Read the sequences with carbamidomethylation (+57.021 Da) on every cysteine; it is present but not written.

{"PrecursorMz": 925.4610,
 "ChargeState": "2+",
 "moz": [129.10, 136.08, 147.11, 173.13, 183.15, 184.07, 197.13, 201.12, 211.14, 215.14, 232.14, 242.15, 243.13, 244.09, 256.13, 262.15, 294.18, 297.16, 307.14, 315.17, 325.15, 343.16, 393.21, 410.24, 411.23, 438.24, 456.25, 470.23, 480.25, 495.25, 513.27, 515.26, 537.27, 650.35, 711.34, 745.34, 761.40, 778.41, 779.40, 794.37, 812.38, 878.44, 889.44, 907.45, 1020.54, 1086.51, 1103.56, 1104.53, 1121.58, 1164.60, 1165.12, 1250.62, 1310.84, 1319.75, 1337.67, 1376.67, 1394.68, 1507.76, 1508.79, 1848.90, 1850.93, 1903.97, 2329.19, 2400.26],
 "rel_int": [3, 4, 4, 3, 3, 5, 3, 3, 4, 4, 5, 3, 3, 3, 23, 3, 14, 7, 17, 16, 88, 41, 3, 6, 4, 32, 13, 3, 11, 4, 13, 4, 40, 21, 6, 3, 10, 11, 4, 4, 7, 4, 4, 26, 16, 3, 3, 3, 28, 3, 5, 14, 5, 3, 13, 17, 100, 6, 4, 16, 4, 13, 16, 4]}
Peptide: [+27.9949]-INSIGSETLEQIGGEFK
Estimated confidence: 85%
Competing matches: another sequence or form - 15%
Mods: formylation on the N-terminus; Formula: C80H128N20O30; Monoisotopic mass: 1848.9105 Da; Precursor mass error: -1.7 ppm; Intensity explained: 77%; Protein match: Uncharacterized protein (SMACR_05542, A0A8S9A1P9); Protein positions: 83-99; Neutral mass: 1848.907 Da
Assigned peaks: 129.10 y1-H2O, 147.11 y1, 173.13 int(SI-CO), 197.13 int(TL-H2O), 201.12 int(SI), 215.14 int(TL), 242.15 int(QI), 243.13 int(LE), 244.09 int(GGE), 256.13 b2, 294.18 y2, 315.17 a3, 325.15 b3-H2O, 343.16 b3, 438.24 b4-H2O, 456.25 b4, 480.25 y4, 495.25 b5-H2O, 513.27 b5, 537.27 y5, 650.35 y6, 711.34 b7-H2O, 778.41 y7, 812.38 b8-H2O, 889.44 y8-H2O, 907.45 y8, 1020.54 y9, 1121.58 y10, 1250.62 y11, 1337.67 y12, 1376.67 y13-H2O, 1394.68 y13, 1507.76 y14

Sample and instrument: Organism: Sordaria macrospora. Sample conditions: material: mycelium; medium: biomalt maize medium (BMM), liquid; time: 3 days growth; extract: anti-TagRFP-T pulldown, in-gel tryptic digest. The protease used was trypsin. Measured on Q Exactive HF. Fragment m/z values are singly charged equivalents where a charge could be assigned, and as recorded otherwise.